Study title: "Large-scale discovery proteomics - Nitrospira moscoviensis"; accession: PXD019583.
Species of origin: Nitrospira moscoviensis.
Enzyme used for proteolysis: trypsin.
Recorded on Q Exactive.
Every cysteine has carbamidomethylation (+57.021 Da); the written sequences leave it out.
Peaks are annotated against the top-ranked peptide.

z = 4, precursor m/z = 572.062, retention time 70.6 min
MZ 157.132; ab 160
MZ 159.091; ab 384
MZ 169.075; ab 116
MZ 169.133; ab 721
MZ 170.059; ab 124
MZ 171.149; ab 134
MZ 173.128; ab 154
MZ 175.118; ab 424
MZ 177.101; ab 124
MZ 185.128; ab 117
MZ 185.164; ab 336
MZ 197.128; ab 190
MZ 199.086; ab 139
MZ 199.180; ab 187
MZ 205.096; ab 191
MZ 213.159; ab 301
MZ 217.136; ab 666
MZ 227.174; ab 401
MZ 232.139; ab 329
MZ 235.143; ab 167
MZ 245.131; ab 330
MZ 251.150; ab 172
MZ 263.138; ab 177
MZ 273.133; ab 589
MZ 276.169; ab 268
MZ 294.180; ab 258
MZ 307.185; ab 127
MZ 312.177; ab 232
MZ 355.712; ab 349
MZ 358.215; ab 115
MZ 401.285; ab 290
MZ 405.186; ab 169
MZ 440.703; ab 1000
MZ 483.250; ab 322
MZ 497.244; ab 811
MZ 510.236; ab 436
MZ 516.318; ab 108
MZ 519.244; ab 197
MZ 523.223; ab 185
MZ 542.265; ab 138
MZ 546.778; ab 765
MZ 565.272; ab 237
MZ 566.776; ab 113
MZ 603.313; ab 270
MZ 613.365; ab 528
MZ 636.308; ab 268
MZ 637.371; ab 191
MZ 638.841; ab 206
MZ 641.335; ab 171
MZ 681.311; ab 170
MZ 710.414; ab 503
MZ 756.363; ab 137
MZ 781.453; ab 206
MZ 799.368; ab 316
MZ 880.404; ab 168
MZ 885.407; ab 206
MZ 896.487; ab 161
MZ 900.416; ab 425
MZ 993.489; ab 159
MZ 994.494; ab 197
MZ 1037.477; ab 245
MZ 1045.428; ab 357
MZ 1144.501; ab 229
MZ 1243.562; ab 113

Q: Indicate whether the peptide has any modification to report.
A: No, there is none to report.

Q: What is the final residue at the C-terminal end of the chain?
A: R, arginine.

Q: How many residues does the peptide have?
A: The peptide is 21 residues long.

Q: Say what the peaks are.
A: 175.118 -> y1 +R, 401.285 -> y3 +IL, 516.318 -> y4 +D, 613.365 -> y5 +P, 307.185 -> y5(2+), 710.414 -> y6 +P, 355.712 -> y6(2+), 781.453 -> y7 +A, 896.487 -> y8 +D, 405.186 -> b7(2+), 880.404 -> b8 +A, 440.703 -> b8(2+), 993.489 -> b9 +I, 497.244 -> b9(2+), 546.778 -> b10(2+) +V, 603.313 -> b11(2+) +L, 638.841 -> b12(2+) +A, 994.494 -> b9 13C

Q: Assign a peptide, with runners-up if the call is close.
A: SRHQEGNAIVLAIDAPPDILR (confidence 99%)
Probably co-isolated: NWYVIHTYAGFEGR (3+, m/z 571.61): 232.139 -> y2, 565.272 -> y5, 636.308 -> y6, 799.368 -> y7, 900.416 -> y8, 1037.477 -> y9